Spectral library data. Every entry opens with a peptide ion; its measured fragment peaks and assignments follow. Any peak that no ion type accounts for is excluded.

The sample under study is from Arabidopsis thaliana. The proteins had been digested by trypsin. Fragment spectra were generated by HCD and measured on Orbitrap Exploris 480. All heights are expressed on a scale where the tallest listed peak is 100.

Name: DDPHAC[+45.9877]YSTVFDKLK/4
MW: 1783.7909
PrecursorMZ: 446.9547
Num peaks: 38
120.081 55 immonium F
129.103 54 y1-H2O
130.087 11 y1-NH3
136.076 100 immonium Y
147.113 15 y1
161.093 6 ST-CO internal
171.077 6 ST-H2O internal
173.129 25 TV-CO internal
189.088 5 ST internal
201.124 6 TV internal
203.067 37 a2
207.124 6 PH-CO internal
219.150 11 VF-CO internal
231.062 24 b2
235.120 27 PH internal
244.130 13 DK internal
247.145 6 VF internal
260.197 15 y2
306.157 9 PHA internal
325.698 15 y5^2
357.214 6 DKL internal
375.233 8 y6^2
388.292 20 y3
391.199 8 FDK internal
421.181 5 DPHA internal
425.756 6 y7^2
455.154 18 PHAC[+45.9877] internal
469.271 8 y8^2
503.319 28 y4
504.283 22 FDKL internal
618.219 14 PHAC[+45.9877]Y internal
632.376 7 y5-H2O
650.388 96 y5
685.210 7 b6
705.250 9 PHAC[+45.9877]YS internal
749.457 29 y6
850.507 8 y7
937.538 5 y8
Certainty: very high

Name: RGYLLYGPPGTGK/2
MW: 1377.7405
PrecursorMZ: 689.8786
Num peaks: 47
127.087 3 GP-CO internal
129.103 19 y1-H2O
130.087 9 y1-NH3
136.076 16 immonium Y
147.113 18 y1
155.082 5 GP internal
186.124 7 y2-H2O
204.135 30 y2
252.135 3 GPP internal
287.172 2 y3-H2O
305.183 15 y3
353.183 3 PPGT internal
362.203 3 y4
377.194 3 b3
383.717 3 b6^2
410.204 3 PPGTG internal
412.228 11 b7^2
441.247 5 y5-H2O
459.257 21 y5
460.754 5 b8^2
462.283 5 a4
490.278 8 b4
538.300 8 y6-H2O
556.310 33 y6
575.368 8 a5
586.336 3 b5-NH3
595.321 6 y7-H2O
603.363 27 b5
613.332 25 y7
680.873 25 prec-H2O^2
738.431 17 a6
749.398 3 b6-NH3
766.426 34 b6
776.396 13 y8
795.453 10 a7
806.419 7 b7-NH3
823.448 100 b7
889.481 5 y9
920.501 15 b8
1046.579 7 a10
1074.576 19 b10
1147.629 16 a11
1157.614 3 b11-H2O
1175.623 15 b11
1204.653 4 a12
1222.648 3 y12
1232.645 11 b12
Certainty: very high